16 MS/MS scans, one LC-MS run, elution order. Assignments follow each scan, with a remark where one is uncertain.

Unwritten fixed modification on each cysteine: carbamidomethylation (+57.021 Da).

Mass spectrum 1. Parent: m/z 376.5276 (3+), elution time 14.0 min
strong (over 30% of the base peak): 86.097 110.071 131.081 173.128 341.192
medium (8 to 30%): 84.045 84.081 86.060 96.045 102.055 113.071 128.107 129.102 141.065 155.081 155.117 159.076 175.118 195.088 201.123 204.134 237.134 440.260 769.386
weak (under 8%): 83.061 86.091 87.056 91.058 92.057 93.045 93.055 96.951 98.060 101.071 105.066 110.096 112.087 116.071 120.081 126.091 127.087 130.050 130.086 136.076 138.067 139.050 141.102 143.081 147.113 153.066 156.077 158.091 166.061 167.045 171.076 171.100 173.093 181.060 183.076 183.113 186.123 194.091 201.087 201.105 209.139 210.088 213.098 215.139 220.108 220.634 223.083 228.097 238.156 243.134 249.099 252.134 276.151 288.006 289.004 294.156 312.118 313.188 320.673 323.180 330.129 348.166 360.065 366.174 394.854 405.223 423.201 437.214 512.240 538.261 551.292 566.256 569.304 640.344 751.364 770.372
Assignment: GTSIEAEVHGK (confidence 0.99)
Formula: C47H78N14O18
Cleavages seen: 8 of 10
Measured neutral mass: 1126.561 Da
Order not fixed by the main ion series: G1-T2, S3-I4
Peak annotations: 84.045 = immonium E-H2O; 84.081 = immonium K-NH3; 86.097 = immonium L/I; 102.055 = immonium E; 110.071 = immonium H; 129.102 = y1-H2O; 130.086 = y1-NH3; 131.081 = a2; 141.065 = b2-H2O; 147.113 = y1; 159.076 = b2; 171.100 = y3(2+); 186.123 = y2-H2O; 204.134 = y2; 220.634 = y4(2+); 228.097 = b3-H2O; 276.151 = y5-H2O(2+); 294.156 = VHG internal; 312.118 = EAE-H2O internal; 320.673 = y6(2+); 323.180 = y3-H2O; 330.129 = EAE internal; 341.192 = y3; 348.166 = EVH-H2O internal; 366.174 = EVH internal; 423.201 = EVHG internal; 437.214 = AEVH internal; 440.260 = y4; 551.292 = y5-H2O; 569.304 = y5; 640.344 = y6; 769.386 = y7

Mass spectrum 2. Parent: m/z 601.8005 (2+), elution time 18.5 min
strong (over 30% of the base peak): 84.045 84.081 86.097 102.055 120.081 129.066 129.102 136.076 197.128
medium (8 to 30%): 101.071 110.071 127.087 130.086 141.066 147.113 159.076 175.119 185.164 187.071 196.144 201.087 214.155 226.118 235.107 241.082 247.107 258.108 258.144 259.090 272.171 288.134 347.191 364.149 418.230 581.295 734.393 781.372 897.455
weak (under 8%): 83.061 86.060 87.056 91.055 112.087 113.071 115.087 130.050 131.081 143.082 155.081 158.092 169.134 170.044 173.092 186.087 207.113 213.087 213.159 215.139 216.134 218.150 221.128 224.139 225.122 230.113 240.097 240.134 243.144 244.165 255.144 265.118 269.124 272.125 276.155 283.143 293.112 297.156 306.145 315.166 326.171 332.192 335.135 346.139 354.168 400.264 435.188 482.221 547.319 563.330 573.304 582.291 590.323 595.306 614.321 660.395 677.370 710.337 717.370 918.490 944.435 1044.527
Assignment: GTFYGNYKPR (confidence 0.99)
Formula: C56H79N15O15
Cleavages seen: 8 of 9
Measured neutral mass: 1201.586 Da
Order not fixed by the main ion series: G1-T2
Peak annotations: 84.081 = immonium K-NH3; 87.056 = immonium N; 112.087 = immonium R-NH3; 120.081 = immonium F; 131.081 = a2; 136.076 = immonium Y; 141.066 = b2-H2O; 158.092 = y1-NH3; 159.076 = b2; 175.119 = y1; 255.144 = y2-NH3; 272.171 = y2; 288.134 = b3-H2O; 306.145 = b3; 335.135 = YGN internal; 400.264 = y3; 563.330 = y4; 677.370 = y5; 717.370 = y6-NH3; 734.393 = y6; 897.455 = y7; 1044.527 = y8

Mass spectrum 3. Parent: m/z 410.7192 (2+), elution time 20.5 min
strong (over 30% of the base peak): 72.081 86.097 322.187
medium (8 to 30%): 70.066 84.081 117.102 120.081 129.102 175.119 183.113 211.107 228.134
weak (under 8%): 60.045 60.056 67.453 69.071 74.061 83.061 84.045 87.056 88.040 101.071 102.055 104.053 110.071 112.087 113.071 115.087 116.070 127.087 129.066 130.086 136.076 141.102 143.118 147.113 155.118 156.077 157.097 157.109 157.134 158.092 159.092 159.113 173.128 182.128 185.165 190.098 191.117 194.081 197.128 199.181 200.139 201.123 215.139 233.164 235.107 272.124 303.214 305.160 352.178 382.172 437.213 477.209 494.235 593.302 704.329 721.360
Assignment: VQVGDFR (confidence 0.99)
Formula: C36H57N11O11
Cleavages seen: 6 of 6
Measured neutral mass: 819.424 Da
Order not fixed by the main ion series: none
Peak annotations: 72.081 = immonium V; 84.045 = immonium Q-NH3; 88.040 = immonium D; 101.071 = immonium Q; 112.087 = immonium R-NH3; 120.081 = immonium F; 129.102 = VG-CO internal; 157.097 = VG internal; 157.109 = y1-H2O; 158.092 = y1-NH3; 175.119 = y1; 200.139 = a2; 211.107 = b2-NH3; 228.134 = b2; 272.124 = VGD internal; 305.160 = y2-NH3; 322.187 = y2; 352.178 = y6-H2O(2+); 437.213 = y3; 477.209 = y4-NH3; 494.235 = y4; 593.302 = y5; 704.329 = y6-NH3; 721.360 = y6

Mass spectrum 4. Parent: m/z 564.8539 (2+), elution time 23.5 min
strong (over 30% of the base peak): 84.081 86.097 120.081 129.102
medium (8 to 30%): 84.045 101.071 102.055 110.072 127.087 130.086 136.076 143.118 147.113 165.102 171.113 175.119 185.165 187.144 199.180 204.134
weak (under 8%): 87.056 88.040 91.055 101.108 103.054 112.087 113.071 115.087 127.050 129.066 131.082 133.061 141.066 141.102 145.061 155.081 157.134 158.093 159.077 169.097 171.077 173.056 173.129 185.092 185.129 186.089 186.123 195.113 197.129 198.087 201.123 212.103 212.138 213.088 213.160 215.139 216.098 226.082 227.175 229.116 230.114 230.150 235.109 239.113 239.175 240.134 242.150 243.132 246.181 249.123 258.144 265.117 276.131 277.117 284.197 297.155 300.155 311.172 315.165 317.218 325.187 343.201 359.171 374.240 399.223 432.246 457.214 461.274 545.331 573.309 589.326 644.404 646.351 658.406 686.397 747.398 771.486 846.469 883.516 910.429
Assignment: KTQLILDAVK (confidence 0.99)
Formula: C51H93N13O15
Cleavages seen: 6 of 9
Measured neutral mass: 1127.693 Da
Order not fixed by the main ion series: K1-T2, Q3-I5
Peak annotations: 84.045 = immonium Q-NH3; 84.081 = immonium K-NH3; 86.097 = immonium L/I; 88.040 = immonium D; 101.071 = immonium Q; 101.108 = a1; 129.102 = y1-H2O; 130.086 = y1-NH3; 147.113 = y1; 212.138 = b2-H2O; 230.150 = b2; 246.181 = y2; 300.155 = LDA internal; 317.218 = y3; 325.187 = TQL-H2O internal; 343.201 = TQL internal; 399.223 = LDAV internal; 432.246 = y4; 545.331 = y5

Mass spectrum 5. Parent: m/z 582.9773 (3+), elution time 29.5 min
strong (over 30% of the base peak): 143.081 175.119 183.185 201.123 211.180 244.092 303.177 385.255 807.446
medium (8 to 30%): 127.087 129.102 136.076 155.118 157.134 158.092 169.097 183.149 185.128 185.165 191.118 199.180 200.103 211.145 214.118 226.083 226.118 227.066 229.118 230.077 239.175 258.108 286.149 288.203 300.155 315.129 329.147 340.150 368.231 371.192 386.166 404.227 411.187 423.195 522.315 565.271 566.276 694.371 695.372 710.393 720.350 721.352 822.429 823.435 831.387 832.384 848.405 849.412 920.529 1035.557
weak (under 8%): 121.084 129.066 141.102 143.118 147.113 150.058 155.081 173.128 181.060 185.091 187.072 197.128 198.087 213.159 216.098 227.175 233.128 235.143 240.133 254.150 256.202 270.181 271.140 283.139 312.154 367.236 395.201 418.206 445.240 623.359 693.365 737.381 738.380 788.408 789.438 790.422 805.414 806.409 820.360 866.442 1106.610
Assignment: AAQDIAAADLPSTHPIR (confidence 0.99)
Formula: C75H123N23O25
Cleavages seen: 12 of 16
Measured neutral mass: 1745.910 Da
Order not fixed by the main ion series: I5-A8
Peak annotations: 143.081 = b2; 158.092 = y1-NH3; 175.119 = y1; 214.118 = AAA internal; 258.108 = AAD internal; 271.140 = b3; 288.203 = y2; 300.155 = DIA internal; 303.177 = y5-H2O(2+); 315.129 = AQD internal; 329.147 = AAAD internal; 368.231 = y3-NH3; 371.192 = DIAA internal; 385.255 = y3; 386.166 = b4; 404.227 = y7(2+); 423.195 = PSTH internal; 522.315 = y4; 623.359 = y5; 693.365 = y6-NH3; 710.393 = y6; 721.352 = b15-H2O(2+); 789.438 = y7-H2O; 790.422 = y7-NH3; 807.446 = y7; 920.529 = y8; 1035.557 = y9

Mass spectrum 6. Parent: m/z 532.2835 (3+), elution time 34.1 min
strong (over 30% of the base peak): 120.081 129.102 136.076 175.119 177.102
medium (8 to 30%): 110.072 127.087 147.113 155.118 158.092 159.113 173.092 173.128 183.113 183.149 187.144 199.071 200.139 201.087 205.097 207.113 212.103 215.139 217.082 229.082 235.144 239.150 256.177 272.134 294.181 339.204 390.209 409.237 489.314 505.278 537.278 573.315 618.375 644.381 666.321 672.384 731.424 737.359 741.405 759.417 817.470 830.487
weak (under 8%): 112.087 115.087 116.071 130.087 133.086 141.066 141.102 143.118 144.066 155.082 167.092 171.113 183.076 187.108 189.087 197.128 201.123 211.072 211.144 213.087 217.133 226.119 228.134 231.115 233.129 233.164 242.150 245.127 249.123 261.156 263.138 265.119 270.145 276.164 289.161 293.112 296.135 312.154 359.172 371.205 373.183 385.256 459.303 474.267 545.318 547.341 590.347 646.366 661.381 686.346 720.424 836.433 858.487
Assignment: VRPYGVSVAEFTNR (confidence 0.99)
Formula: C71H111N21O21
Cleavages seen: 10 of 13
Measured neutral mass: 1593.829 Da
Order not fixed by the main ion series: V1-R2, P3-G5
Peak annotations: 112.087 = immonium R-NH3; 120.081 = b2-NH3(2+); 136.076 = immonium Y; 158.092 = y1-NH3; 175.119 = y1; 239.150 = b2-NH3; 256.177 = b2; 272.134 = y2-NH3; 289.161 = y2; 371.205 = b7-H2O(2+); 373.183 = y3-NH3; 390.209 = y3; 537.278 = y4; 545.318 = a5; 573.315 = b5; 666.321 = y5; 672.384 = b6; 731.424 = a7; 737.359 = y6; 741.405 = b7-H2O; 759.417 = b7; 830.487 = a8; 836.433 = y7; 858.487 = b8

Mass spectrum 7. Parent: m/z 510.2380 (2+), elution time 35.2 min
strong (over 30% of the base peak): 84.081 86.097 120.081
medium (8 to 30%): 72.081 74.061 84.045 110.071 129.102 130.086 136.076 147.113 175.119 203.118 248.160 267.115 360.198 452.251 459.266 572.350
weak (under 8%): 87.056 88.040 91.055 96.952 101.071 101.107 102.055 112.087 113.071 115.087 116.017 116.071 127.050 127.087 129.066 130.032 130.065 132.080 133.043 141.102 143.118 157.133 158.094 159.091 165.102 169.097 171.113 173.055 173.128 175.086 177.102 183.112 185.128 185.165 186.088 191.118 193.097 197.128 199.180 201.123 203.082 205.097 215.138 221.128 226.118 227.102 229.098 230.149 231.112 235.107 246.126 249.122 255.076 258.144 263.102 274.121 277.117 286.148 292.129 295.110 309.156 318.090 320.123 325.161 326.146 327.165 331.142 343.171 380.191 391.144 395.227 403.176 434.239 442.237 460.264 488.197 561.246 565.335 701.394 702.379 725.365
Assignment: M[Oxidation]FCIGFTK (confidence 0.99)
Formula: C46H70N10O12S2
Cleavages seen: 6 of 7
Measured neutral mass: 1018.461 Da
Order not fixed by the main ion series: M1-F2
Peak annotations: 74.061 = immonium T; 84.081 = immonium K-NH3; 86.097 = immonium L/I; 101.107 = immonium K; 120.081 = immonium F; 129.102 = y1-H2O; 130.086 = y1-NH3; 133.043 = immonium C(cam); 147.113 = y1; 230.149 = y2-H2O; 231.112 = b2-CH4SO; 248.160 = y2; 267.115 = a2; 295.110 = b2; 331.142 = CIG internal; 391.144 = b3-CH4SO; 395.227 = y3; 434.239 = y4-H2O; 452.251 = y4; 561.246 = b5-CH4SO; 565.335 = y5; 725.365 = y6

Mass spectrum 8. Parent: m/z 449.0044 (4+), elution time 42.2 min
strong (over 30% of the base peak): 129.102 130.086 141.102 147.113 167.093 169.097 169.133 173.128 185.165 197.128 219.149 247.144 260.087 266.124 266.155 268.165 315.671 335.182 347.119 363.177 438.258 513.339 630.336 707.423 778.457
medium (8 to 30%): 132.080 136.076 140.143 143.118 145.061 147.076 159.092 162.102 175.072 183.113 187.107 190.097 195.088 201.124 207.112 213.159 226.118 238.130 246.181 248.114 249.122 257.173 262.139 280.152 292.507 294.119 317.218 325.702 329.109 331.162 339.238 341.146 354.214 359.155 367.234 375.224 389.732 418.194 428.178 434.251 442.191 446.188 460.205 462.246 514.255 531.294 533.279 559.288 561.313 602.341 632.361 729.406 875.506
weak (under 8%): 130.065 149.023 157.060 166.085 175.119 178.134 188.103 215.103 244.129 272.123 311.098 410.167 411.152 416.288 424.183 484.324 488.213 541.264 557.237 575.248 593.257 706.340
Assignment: LSSGDVFVIPAGHPVAVK (confidence 0.99)
Formula: C83H133N21O23
Cleavages seen: 12 of 17
Measured neutral mass: 1791.988 Da
Order not fixed by the main ion series: L1-S2, S3-D5, V6-F7, V8-I9
Peak annotations: 129.102 = y1-H2O; 130.086 = y1-NH3; 147.113 = y1; 173.128 = a2; 183.113 = b2-H2O; 201.124 = b2; 226.118 = PAG internal; 246.181 = y2; 257.173 = y5(2+); 260.087 = SGD internal; 266.124 = AGH internal; 268.165 = PVA internal; 272.123 = GDV internal; 292.507 = y9(3+); 317.218 = y3; 325.702 = y6(2+); 347.119 = SSGD internal; 354.214 = y7(2+); 359.155 = SGDV internal; 363.177 = PAGH internal; 367.234 = PVAV internal; 389.732 = y8(2+); 416.288 = y4; 438.258 = y9(2+); 442.191 = b5-H2O; 460.205 = b5; 513.339 = y5; 541.264 = b6-H2O; 706.340 = b7; 707.423 = y7; 778.457 = y8; 875.506 = y9

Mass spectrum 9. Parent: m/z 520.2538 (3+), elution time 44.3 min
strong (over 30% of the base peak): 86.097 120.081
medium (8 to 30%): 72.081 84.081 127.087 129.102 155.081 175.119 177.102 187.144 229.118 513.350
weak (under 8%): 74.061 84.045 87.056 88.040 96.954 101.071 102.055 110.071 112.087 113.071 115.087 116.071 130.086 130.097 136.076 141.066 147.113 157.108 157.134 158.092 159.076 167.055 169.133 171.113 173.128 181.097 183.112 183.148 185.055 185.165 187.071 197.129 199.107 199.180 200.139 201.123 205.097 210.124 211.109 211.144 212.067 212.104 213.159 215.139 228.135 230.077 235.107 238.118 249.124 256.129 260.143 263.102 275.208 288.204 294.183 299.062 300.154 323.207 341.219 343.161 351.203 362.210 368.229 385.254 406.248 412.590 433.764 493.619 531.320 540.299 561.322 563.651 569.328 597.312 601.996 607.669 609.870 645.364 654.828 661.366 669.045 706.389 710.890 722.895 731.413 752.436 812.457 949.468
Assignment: GFVIDFEETDMKK (confidence 0.65)
Measured neutral mass: 1557.740 Da
Peak annotations: 72.081 = immonium V; 74.061 = y1(2+); 84.045 = immonium E-H2O; 84.081 = immonium K-NH3; 86.097 = immonium L/I; 88.040 = immonium D; 102.055 = immonium E; 120.081 = immonium F; 129.102 = y1-H2O; 130.086 = y1-NH3; 147.113 = y1; 177.102 = a2; 205.097 = b2; 275.208 = y2; 406.248 = y3

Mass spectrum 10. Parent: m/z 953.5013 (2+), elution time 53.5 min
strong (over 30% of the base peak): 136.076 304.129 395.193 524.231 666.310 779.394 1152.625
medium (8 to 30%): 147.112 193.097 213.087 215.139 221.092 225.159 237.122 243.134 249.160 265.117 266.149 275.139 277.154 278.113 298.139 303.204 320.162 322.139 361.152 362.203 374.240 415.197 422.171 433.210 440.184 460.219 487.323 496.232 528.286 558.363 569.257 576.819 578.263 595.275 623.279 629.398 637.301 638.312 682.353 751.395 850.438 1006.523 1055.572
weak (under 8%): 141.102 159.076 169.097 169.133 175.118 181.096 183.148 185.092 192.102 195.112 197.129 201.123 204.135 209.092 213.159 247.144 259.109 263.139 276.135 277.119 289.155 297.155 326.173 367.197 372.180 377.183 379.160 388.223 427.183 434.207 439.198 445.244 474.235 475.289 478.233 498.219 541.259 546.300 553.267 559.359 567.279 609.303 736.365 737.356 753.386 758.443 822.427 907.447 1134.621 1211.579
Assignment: VGYGTYLPPAEEAAIAGVK (confidence 0.99)
Formula: C88H136N20O27
Cleavages seen: 12 of 18
Measured neutral mass: 1904.988 Da
Order not fixed by the main ion series: V1-Y3, Y6-L7, P9-E11, G17-V18
Peak annotations: 136.076 = immonium Y; 147.112 = y1; 266.149 = PPA internal; 278.113 = GYG internal; 298.139 = PAE internal; 303.204 = y3; 304.129 = YGT-H2O internal; 320.162 = b3; 322.139 = YGT internal; 374.240 = y4; 377.183 = b4; 379.160 = GYGT internal; 395.193 = PPAE internal; 427.183 = PAEE internal; 460.219 = b5-H2O; 478.233 = b5; 487.323 = y5; 498.219 = PAEEA internal; 528.286 = y11(2+); 558.363 = y6; 569.257 = PAEEAA internal; 576.819 = y12(2+); 595.275 = PPAEEA internal; 623.279 = b6-H2O; 629.398 = y7; 736.365 = b7-H2O; 758.443 = y8; 1055.572 = y11; 1134.621 = y12-H2O; 1152.625 = y12

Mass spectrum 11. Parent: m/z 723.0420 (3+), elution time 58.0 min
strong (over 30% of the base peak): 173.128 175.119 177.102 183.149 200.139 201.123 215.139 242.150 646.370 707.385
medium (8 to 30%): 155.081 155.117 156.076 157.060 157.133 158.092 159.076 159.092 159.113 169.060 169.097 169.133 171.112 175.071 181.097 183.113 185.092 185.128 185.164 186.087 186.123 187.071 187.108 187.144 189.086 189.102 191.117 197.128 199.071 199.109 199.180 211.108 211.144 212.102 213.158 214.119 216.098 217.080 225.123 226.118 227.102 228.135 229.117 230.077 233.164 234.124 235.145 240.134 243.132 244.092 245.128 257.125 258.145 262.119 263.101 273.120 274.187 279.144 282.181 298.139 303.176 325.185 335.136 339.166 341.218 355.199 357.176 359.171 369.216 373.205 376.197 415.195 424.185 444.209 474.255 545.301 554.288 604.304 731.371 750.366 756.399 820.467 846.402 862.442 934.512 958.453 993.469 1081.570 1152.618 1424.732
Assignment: TVSSSPIASGQAFNIGNYVVR (confidence 0.90)
Formula: C95H151N27O31
Cleavages seen: 9 of 20
Measured neutral mass: 2166.104 Da
Order not fixed by the main ion series: T1-V2, S3-A8, S9-Q11, G16-V19
Peak annotations: 158.092 = y1-NH3; 173.128 = a2; 175.119 = y1; 183.113 = b2-H2O; 201.123 = b2; 216.098 = ASG internal; 257.125 = GQA internal; 273.120 = SGQ internal; 274.187 = y2; 282.181 = PIA internal; 335.136 = GNY internal; 357.176 = b4-H2O; 369.216 = SPIA internal; 444.209 = b5-H2O; 707.385 = y6; 820.467 = y7; 934.512 = y8; 1081.570 = y9; 1152.618 = y10; 1424.732 = y13

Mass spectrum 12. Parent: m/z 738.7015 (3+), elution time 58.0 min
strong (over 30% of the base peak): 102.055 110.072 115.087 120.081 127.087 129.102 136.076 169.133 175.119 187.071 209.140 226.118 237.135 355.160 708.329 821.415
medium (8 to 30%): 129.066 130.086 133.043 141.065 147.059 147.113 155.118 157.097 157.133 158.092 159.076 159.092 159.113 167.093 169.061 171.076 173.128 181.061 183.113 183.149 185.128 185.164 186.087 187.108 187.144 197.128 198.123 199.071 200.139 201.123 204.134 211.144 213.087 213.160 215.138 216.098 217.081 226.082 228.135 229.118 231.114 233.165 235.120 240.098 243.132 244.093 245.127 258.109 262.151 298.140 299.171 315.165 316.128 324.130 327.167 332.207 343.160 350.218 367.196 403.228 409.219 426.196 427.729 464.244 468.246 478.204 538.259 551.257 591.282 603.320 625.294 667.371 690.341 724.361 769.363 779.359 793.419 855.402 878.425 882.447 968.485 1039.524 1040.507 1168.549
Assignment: HVIENDLPQEALMVSEFSR (confidence 0.99)
Formula: C96H152N26O32S
Cleavages seen: 13 of 18
Measured neutral mass: 2213.083 Da
Order not fixed by the main ion series: H1-V2, E4-D6, P8-E10
Peak annotations: 102.055 = immonium E; 110.072 = immonium H; 120.081 = immonium F; 158.092 = y1-NH3; 175.119 = y1; 209.140 = a2; 237.135 = b2; 245.127 = y2-NH3; 262.151 = y2; 332.207 = b3-H2O; 343.160 = NDL internal; 350.218 = b3; 355.160 = PQE internal; 409.219 = y3; 426.196 = PQEA internal; 468.246 = LPQE internal; 538.259 = y4; 625.294 = y5; 708.329 = b6; 724.361 = y6; 793.419 = a7; 821.415 = b7; 855.402 = y7; 968.485 = y8; 1039.524 = y9

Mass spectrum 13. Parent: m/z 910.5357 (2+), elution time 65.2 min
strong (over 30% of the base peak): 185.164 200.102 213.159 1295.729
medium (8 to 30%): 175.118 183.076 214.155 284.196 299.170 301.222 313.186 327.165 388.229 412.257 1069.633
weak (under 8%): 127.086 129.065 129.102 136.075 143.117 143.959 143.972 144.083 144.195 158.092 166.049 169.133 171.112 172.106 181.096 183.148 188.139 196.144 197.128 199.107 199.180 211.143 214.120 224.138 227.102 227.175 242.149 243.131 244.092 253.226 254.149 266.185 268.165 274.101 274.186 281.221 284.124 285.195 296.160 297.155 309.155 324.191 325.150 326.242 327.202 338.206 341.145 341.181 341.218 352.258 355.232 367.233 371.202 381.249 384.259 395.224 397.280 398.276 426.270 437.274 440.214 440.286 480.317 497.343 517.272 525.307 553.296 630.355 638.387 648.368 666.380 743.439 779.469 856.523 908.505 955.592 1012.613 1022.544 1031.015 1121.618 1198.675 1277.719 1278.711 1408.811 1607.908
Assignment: LVAQIPEGGVLLLENVR (confidence 0.50); alternatively LVAQLPEGGVLLLENVR (confidence 0.50)
Measured neutral mass: 1819.057 Da
Peak annotations, taking the likeliest candidate: 143.117 = VA-CO internal; 158.092 = y1-NH3; 171.112 = VA internal; 172.106 = AQ-CO internal; 175.118 = y1; 183.148 = IP-CO internal; 185.164 = a2; 199.107 = PE-CO internal; 199.180 = LL-CO internal; 200.102 = AQ internal; 211.143 = IP internal; 213.159 = b2; 214.120 = NV internal; 214.155 = QI-CO internal; 227.102 = PE internal; 227.175 = LL internal; 242.149 = QI internal; 244.092 = EN internal; 266.185 = b3-H2O; 274.186 = y2; 284.124 = PEG internal; 284.196 = b3; 299.170 = VAQ internal; 313.186 = AQI internal; 326.242 = VLL internal; 327.202 = GGVL internal; 341.145 = PEGG internal; 371.202 = y3-NH3; 384.259 = a4; 388.229 = y3; 395.224 = b4-NH3; 412.257 = b4; 440.214 = PEGGV internal; 517.272 = y4; 553.296 = PEGGVL internal; 630.355 = y5; 648.368 = y12(2+); 743.439 = y6; 856.523 = y7; 955.592 = y8; 1012.613 = y9; 1069.633 = y10; 1198.675 = y11; 1277.719 = y12-H2O; 1278.711 = y12-NH3; 1295.729 = y12; 1408.811 = y13; 1607.908 = y15

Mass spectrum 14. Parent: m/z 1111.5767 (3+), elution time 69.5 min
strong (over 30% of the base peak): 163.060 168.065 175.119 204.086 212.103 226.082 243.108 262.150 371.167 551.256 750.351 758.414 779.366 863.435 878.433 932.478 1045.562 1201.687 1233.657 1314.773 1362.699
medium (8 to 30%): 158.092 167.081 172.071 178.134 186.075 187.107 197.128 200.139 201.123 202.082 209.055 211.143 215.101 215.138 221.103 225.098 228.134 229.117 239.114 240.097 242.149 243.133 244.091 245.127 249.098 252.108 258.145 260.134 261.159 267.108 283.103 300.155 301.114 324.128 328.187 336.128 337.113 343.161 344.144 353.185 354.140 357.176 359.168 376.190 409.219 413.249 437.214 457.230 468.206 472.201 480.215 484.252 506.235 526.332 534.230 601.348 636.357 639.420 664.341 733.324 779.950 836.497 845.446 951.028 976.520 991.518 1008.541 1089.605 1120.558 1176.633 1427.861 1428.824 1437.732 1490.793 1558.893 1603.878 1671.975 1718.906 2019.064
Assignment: NQQLQDLDIFVNSVDIKEGSLLLPNYNSR (confidence 0.75); alternatively NQQLQDLDLFVNSVDLKEGSLLLPNYNSR (confidence 0.25)
Measured neutral mass: 3331.708 Da
Peak annotations, taking the likeliest candidate: 158.092 = y1-NH3; 175.119 = y1; 225.098 = b2-H2O; 226.082 = b2-NH3; 243.108 = b2; 245.127 = y2-NH3; 258.145 = GSL internal; 262.150 = y2; 328.187 = VDI internal; 344.144 = DLD internal; 354.140 = b3-NH3; 357.176 = LQD internal; 359.168 = y3-NH3; 371.167 = b3; 376.190 = y3; 457.230 = DLDI internal; 472.201 = QDLD internal; 484.252 = b4; 733.324 = y6-NH3; 750.351 = y6; 863.435 = y7; 976.520 = y8; 1089.605 = y9; 1176.633 = y10; 1233.657 = y11; 1362.699 = y12; 1490.793 = y13; 1603.878 = y14; 1718.906 = y15; 2019.064 = y18

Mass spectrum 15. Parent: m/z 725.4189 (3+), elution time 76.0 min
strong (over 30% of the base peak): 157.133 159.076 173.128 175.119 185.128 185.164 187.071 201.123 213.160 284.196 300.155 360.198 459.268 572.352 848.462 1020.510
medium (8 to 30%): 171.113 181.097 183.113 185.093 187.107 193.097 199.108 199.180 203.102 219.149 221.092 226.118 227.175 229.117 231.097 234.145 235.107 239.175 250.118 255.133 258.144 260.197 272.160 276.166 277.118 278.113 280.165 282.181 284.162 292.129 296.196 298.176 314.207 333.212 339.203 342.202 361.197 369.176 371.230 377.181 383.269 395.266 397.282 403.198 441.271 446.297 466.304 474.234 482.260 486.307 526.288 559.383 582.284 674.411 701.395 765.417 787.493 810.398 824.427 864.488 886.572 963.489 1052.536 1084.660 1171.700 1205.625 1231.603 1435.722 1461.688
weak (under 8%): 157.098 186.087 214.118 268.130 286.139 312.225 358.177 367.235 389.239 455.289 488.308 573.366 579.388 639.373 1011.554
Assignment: DALLSLGYAVSPTVLDLLVSK (confidence 0.99)
Formula: C100H168N22O31
Cleavages seen: 10 of 20
Measured neutral mass: 2173.235 Da
Order not fixed by the main ion series: D1-A2, L4-V10, P12-V14, S20-K21
Peak annotations: 159.076 = a2; 187.071 = b2; 234.145 = y2; 272.160 = a3; 300.155 = b3; 333.212 = y3; 446.297 = y4; 482.260 = b5-H2O; 559.383 = y5; 674.411 = y6; 787.493 = y7; 1084.660 = y10; 1171.700 = y11

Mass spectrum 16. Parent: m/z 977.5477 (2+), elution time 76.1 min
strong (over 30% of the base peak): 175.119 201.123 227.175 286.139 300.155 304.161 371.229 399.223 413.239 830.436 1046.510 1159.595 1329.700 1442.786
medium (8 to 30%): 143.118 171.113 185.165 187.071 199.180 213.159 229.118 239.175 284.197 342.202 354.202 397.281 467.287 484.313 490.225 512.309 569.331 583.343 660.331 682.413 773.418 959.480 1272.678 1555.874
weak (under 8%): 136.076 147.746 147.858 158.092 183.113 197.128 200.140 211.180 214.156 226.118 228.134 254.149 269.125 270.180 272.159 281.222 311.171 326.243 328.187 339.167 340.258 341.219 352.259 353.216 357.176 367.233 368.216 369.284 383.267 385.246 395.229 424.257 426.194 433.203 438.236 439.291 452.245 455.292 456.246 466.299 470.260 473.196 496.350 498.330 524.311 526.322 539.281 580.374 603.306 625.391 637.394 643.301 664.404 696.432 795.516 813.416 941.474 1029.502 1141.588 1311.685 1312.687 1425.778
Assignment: VADILLGLLSEGLGLGEER (confidence 0.99)
Formula: C86H148N22O29
Cleavages seen: 17 of 18
Measured neutral mass: 1953.081 Da
Order not fixed by the main ion series: V1-A2
Peak annotations: 143.118 = a2; 158.092 = y1-NH3; 171.113 = b2; 175.119 = y1; 183.113 = LS-H2O internal; 187.071 = AD internal; 199.180 = IL-CO internal; 201.123 = LS internal; 227.175 = IL internal; 228.134 = GLG internal; 229.118 = DI internal; 284.197 = LLG internal; 286.139 = b3; 300.155 = ADI internal; 304.161 = y2; 340.258 = ILL internal; 341.219 = GLGL internal; 342.202 = DIL internal; 357.176 = EGLG internal; 371.229 = a4; 397.281 = ILLG internal; 399.223 = b4; 413.239 = ADIL internal; 433.203 = y3; 473.196 = y4-NH3; 484.313 = a5; 490.225 = y4; 512.309 = b5; 603.306 = y5; 625.391 = b6; 643.301 = y6-NH3; 660.331 = y6; 664.404 = b7-H2O; 682.413 = b7; 773.418 = y7; 813.416 = y8-NH3; 830.436 = y8; 941.474 = y9-H2O; 959.480 = y9; 1046.510 = y10; 1141.588 = y11-H2O; 1159.595 = y11; 1272.678 = y12; 1311.685 = y13-H2O; 1312.687 = y13-H2O isotope; 1329.700 = y13; 1442.786 = y14; 1555.874 = y15

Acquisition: Digestion of the proteins employed trypsin. Fragmentation technique: HCD.